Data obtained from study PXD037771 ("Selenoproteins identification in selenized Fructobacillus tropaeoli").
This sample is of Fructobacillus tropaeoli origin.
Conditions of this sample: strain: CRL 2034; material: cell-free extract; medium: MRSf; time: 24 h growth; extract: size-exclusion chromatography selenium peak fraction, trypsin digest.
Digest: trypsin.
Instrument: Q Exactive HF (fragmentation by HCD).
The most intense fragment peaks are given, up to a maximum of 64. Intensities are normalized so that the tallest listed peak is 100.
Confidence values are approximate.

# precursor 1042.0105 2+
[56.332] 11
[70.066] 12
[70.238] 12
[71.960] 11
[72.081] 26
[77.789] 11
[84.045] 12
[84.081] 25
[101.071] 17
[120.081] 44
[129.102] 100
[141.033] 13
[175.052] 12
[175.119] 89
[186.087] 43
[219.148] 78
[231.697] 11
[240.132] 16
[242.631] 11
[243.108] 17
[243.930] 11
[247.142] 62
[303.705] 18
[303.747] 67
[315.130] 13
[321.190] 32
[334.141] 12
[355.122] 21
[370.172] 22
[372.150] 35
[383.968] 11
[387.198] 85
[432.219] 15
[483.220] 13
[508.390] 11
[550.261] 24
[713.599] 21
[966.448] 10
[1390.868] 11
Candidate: FVGQGEKPTDLDVFYPDR
P(correct): 0.90
Mods: none | Chemical formula: C95H139N23O30 | Share of listed intensity explained: 58% | Backbone bonds with an ion: 5 of 17 | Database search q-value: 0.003 | Order not fixed by the main ion series: F1-V2, G3-Q4, G5-F14, P16-D17
Annotated peaks:
imm P 70.066
imm V 72.081
imm E-18 84.045
imm K-17 84.081
imm Q 101.071
imm F 120.081
y1 175.119
GQ internal 186.087
a2 219.148
GQG internal 243.108
b2 247.142
QGE internal 315.130
y3-17 370.172
GQGE internal 372.150
y3 387.198
b4 432.219
y4 550.261